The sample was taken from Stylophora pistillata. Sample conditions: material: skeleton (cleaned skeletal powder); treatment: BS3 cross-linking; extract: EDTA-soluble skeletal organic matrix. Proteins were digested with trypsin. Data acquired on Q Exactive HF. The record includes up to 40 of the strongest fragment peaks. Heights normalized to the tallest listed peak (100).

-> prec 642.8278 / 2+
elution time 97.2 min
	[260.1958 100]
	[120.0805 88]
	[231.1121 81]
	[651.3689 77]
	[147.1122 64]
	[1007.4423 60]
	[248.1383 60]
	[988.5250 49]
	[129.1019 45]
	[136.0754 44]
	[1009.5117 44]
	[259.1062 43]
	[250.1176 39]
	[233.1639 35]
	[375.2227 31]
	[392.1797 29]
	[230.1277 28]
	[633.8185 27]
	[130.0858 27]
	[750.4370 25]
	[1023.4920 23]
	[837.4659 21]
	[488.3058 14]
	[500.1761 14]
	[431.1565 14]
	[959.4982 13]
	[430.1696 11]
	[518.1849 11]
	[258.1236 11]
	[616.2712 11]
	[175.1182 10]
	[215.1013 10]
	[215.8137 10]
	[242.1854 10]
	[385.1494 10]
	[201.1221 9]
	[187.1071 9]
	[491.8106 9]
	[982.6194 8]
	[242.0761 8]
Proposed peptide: QFGDSVYLDIK (99%)
Mods: none
Monoisotopic mass: 1283.6398 Da
Share of listed intensity explained: 71%
Precursor neutral mass: 1283.641 Da
Order not shown by the fragments: Q1-F2, G3-D4
Ions assigned: 260.20: y2 | 120.08: imm. F | 651.37: y5 | 147.11: y1 | 1007.44: b9-H2O | 248.14: a2 | 129.10: y1-H2O | 136.08: imm. Y | 1009.51: y9 | 259.11: b2-NH3 | 375.22: y3 | 392.18: internal YLD | 633.82: prec-H2O^2 | 130.09: y1-NH3 | 750.44: y6 | 837.47: y7 | 488.31: y4 | 431.16: b4-NH3 | 430.17: b4-H2O | 518.18: b5-NH3 | 258.12: b2-H2O | 616.27: b6-H2O | 242.19: y2-H2O | 187.11: internal SV